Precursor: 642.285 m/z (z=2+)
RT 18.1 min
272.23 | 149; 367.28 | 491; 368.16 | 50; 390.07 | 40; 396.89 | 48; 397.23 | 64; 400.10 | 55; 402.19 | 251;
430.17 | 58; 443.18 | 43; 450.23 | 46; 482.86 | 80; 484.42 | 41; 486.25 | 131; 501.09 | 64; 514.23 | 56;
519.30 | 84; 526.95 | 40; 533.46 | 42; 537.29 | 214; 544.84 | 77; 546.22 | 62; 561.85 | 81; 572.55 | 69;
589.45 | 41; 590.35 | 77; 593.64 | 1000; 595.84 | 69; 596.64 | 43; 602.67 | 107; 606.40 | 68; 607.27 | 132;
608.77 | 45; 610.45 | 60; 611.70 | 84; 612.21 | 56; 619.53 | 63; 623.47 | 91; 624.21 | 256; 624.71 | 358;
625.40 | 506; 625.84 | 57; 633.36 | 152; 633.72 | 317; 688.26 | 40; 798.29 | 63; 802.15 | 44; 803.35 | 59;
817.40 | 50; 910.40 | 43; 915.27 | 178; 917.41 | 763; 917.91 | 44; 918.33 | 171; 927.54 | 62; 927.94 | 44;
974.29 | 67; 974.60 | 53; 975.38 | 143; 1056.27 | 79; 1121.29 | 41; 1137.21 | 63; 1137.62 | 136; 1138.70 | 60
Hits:
  AREEAMNDGYK | 99%
Modifications: none; Chemical formula: C52H82N16O20S; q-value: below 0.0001; Protein: Uncharacterized protein (AB1Y20_006965, A0AB34J1V7); Neutral mass: 1282.555 Da; Order not fixed by the main ion series: A1-E3, A5-M6, N7-D8
Marked peaks:
- y3, 367.28
- y7, 798.29
- y8, 927.54
- b4, 486.25
- b6, 688.26
- b8, 917.41
- b9, 974.29
- b10, 1137.62
- y8-NH3, 910.40
- precursor-H2O++, 633.72
- y3 isotope, 368.16
- b10 isotope, 1138.70

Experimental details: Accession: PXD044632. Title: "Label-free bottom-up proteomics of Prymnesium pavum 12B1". Sample organism: Prymnesium parvum. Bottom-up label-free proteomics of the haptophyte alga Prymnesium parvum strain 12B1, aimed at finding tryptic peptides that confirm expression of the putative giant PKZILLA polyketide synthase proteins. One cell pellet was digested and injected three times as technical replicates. Sample details: strain: 12B1; material: lyophilized cell pellet; extract: tryptic peptides (urea/SDS lysate). Enzyme used for proteolysis: trypsin. Run on Orbitrap Fusion, fragmented with CID. The fragment scans are low resolution (about ±0.5 m/z).